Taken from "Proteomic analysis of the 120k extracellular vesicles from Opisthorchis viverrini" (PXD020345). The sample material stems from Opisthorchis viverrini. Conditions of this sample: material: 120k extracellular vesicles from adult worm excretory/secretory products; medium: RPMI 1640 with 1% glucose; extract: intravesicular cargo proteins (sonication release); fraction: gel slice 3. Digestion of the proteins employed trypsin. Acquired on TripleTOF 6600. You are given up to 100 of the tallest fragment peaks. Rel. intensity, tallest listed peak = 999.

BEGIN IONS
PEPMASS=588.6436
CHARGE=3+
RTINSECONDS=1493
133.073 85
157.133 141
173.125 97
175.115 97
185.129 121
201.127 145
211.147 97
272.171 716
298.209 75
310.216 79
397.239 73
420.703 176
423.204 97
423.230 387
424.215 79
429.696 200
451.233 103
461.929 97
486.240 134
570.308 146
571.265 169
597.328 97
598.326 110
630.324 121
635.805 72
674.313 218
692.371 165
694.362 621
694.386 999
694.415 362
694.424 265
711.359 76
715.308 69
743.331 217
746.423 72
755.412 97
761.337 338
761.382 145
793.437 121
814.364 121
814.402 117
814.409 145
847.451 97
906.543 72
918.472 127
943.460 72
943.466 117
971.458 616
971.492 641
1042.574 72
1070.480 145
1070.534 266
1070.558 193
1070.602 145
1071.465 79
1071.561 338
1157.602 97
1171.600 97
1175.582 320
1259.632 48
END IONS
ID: RSDSVESPLVPPIDPR [99%]
Mods: none | Molecular formula: C76H126N22O26 | Calculated mass: 1762.9214 Da | Error: -7.0 ppm | Protein's organism: Opisthorchis viverrini | Precursor neutral mass: 1762.909 Da | Residues whose order the peaks leave open: R1-E6, P12-D14
Fragment annotation:
175.115 y1
272.171 y2
310.216 internal PLV
397.239 y7++
420.703 b8-H2O++
429.696 b8++
486.240 b9++
597.328 y5
674.313 b6
694.386 y6
743.331 b7-H2O
761.337 b7
793.437 y7
906.543 y8
971.492 b9
1070.558 b10